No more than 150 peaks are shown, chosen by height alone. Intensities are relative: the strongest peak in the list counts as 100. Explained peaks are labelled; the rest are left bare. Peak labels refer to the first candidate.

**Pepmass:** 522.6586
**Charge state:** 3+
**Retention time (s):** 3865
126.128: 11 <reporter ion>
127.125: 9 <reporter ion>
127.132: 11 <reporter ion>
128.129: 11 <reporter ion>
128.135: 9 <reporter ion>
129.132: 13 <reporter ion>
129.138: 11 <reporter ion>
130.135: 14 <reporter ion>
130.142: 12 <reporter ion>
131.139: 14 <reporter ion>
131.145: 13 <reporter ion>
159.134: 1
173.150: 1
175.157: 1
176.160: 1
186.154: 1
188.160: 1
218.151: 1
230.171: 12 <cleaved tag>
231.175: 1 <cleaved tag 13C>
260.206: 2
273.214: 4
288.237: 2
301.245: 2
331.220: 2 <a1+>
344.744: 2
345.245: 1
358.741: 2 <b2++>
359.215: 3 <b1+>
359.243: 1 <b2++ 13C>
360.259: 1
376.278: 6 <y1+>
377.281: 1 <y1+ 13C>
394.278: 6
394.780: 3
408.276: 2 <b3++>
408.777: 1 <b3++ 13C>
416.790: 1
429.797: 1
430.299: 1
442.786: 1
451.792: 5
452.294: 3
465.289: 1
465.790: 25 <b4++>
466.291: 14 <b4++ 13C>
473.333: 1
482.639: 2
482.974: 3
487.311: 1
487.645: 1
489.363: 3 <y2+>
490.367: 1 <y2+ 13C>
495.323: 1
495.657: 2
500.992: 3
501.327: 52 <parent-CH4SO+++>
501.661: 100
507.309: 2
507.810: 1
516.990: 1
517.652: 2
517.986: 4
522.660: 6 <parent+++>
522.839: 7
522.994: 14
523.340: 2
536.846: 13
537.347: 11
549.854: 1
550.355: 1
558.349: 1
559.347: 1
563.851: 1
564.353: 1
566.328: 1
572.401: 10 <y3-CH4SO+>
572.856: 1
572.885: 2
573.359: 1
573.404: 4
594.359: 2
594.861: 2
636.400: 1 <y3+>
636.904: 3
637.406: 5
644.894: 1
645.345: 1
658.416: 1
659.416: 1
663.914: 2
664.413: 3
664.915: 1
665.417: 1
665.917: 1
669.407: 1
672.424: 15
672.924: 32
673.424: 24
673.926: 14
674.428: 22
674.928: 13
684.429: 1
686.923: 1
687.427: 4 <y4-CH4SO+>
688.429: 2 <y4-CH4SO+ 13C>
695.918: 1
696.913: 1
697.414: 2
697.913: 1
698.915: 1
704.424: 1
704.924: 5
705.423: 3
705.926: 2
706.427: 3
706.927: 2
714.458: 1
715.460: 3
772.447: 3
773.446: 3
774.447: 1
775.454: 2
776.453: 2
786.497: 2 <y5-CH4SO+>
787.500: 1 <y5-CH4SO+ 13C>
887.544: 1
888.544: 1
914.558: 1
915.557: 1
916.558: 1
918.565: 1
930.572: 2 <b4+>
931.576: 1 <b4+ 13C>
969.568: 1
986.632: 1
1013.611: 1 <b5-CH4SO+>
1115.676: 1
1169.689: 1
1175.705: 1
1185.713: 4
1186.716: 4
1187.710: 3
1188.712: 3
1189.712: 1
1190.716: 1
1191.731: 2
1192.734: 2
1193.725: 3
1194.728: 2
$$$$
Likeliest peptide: (+229.16)-EK(+229.16)VDM(+15.99)IK(+229.16) (90%)
Molecular formula: C61[13C]12H127N12[15N]3O19S | Monoisotopic mass: 1564.9467 Da | Protein: Acriflavin resistance protein (Dhaf_4520, B8FWM3) | Residues: 110-116 | Organism: Desulfitobacterium hafniense | Measured neutral mass: 1564.954 Da | Order not shown by the fragments: none

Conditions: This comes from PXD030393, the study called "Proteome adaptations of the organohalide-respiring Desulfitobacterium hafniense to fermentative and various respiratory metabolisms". Organism: Desulfitobacterium hafniense DCB-2. Recorded for this sample: strain: DCB-2; material: cells; extract: OFF-Gel peptide fraction; fraction: 06. Cleaved with trypsin. Mass spectrometer: Orbitrap Fusion Lumos. Fragmentation method: HCD.